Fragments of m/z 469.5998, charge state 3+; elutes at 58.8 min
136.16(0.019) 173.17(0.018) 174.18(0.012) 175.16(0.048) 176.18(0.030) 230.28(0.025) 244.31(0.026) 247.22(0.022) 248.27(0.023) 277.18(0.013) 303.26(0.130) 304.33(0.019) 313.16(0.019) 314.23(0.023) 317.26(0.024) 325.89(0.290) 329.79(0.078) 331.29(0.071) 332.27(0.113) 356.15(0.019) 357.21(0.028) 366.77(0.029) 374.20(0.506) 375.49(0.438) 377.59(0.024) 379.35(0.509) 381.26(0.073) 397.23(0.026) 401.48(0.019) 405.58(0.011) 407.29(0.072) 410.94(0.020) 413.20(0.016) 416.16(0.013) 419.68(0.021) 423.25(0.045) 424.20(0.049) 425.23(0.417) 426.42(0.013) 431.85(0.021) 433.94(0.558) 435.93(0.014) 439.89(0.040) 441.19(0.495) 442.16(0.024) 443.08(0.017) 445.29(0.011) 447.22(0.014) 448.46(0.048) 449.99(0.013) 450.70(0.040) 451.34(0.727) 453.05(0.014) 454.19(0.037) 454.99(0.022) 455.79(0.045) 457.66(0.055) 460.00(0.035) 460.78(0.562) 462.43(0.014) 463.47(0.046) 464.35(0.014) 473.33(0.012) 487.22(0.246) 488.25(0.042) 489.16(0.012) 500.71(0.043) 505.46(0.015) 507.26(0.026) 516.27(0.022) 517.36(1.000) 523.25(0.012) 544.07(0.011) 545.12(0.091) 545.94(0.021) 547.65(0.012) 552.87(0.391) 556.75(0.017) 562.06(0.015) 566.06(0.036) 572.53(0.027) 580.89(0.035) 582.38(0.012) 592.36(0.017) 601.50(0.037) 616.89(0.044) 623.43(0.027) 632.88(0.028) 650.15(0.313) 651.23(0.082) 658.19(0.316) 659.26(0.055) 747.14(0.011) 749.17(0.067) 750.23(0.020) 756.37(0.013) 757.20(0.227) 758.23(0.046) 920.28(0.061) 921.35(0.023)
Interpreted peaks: 303.26 y2 +QR, 374.20 y3 +A, 487.22 y4 +L, 650.15 y5 +Y, 325.89 y5²⁺, 749.17 y6 +V, 375.49 y6²⁺, 431.85 y7²⁺ +I, 545.12 b3 +[+229.1629]-DEA, 658.19 b4 +I, 757.20 b5 +V, 379.35 b5²⁺, 920.28 b6 +Y, 460.78 b6²⁺, 517.36 b7²⁺ +L, 552.87 b8²⁺ +A, 488.25 y4 isotope, 545.94 b3 isotope, 651.23 y5 isotope, 659.26 b4 isotope, 750.23 y6 isotope, 758.23 b5 isotope, 921.35 b6 isotope
Proposed sequence: [+229.1629]-DEAIVYLAQR
ID confidence: 99%
Mods: a TMT 6/10/11-plex tag on the N-terminus | Error: +0.5 ppm | Cleavages seen: 6 of 9

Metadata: Species: Mus musculus. Protein digestion was performed with trypsin. The fragmentation method was CID. The fragment scans are low resolution (about ±0.5 m/z).